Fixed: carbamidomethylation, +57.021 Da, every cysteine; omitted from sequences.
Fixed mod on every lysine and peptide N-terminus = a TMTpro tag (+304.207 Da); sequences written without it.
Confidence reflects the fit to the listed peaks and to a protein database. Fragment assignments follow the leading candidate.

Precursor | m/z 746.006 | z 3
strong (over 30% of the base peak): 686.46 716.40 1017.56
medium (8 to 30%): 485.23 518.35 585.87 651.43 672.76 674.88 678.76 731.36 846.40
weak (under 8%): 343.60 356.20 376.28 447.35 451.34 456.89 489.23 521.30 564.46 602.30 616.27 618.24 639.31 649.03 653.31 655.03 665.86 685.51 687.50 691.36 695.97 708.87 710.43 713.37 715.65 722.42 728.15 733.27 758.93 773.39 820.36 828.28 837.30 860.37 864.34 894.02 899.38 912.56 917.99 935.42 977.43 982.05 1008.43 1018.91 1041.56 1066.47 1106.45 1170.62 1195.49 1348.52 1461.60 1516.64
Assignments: y6 at 691.36; y7 at 820.36; y8 at 935.42; y9 at 1066.47; y10 at 1195.49; b1 at 376.28; b2 at 447.35; b3 at 518.35; b5 at 686.46; b7 at 912.56; b8 at 1041.56; b9 at 1170.62; b9(2+) at 585.87; b10(2+) at 651.43; b11(2+) at 708.87; b12(2+) at 773.39; b14(2+) at 917.99; b15(2+) at 982.05; b16(2+) at 1017.56; b16-H2O(2+) at 1008.43; b5 M+1 at 687.50
Leading candidate: AAAPAPEEEMDECEQALA (very high, 99%)
Modifications: only the fixed ones; Molecular formula: C86[13C]7H147N21[15N]2O36S2; Calculated mass: 2234.9996 Da; Bonds covered: 13 of 17; From protein: Elongation factor 1-gamma (EEF1G, P26641); Neutral mass: 2234.996 Da

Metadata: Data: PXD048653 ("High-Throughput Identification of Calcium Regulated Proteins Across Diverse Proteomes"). Sample source (organism): Homo sapiens. HEK293T lysate mixed with EGTA, CaCl2, MgCl2 or both, heated 42-62 °C, soluble fraction collected; reduced, alkylated, SP3 cleanup, LysC/trypsin digestion, TMTpro labelling, fractionation; Orbitrap Eclipse LC-MS/MS. Conditions of this sample: strain: HEK293T; material: cell lysate, soluble fraction after heating; treatment: thermal gradient 42-62 °C (PISA); fraction: 2. Protease: trypsin. Fragmentation by CID; spectra measured on Orbitrap Eclipse. Fragments were measured at unit resolution, so match them within 0.5 m/z.